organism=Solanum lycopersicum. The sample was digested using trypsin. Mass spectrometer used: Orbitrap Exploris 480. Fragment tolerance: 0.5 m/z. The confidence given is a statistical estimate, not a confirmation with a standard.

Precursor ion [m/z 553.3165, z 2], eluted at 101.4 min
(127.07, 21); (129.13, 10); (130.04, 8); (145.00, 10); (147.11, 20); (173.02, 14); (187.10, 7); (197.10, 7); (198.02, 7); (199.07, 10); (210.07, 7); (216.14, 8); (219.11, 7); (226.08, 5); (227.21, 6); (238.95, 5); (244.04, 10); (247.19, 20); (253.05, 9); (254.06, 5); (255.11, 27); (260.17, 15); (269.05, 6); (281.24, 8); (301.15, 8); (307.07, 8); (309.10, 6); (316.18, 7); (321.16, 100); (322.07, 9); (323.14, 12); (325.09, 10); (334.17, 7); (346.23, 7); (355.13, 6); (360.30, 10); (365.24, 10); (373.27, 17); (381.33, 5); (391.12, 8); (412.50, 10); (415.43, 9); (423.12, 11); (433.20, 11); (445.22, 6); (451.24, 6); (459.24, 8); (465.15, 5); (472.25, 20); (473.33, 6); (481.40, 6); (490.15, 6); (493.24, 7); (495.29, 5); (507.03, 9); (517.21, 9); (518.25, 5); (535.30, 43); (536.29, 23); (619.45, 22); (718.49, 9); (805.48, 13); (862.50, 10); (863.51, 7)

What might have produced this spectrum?
  GDAGSVFVLIK 99%

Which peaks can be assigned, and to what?
ion	m/z
y5	619.45
y1	147.11
y4	472.25
y3	373.27
y2	260.17
b2	173.02
y7	805.48
y8	862.50
y1-H2O	129.13
a2	145.00
b3	244.04
y6	718.49
b4	301.15
a6	459.24
a3	216.14
y8 13C	863.51
y4 13C	473.33
b3-H2O	226.08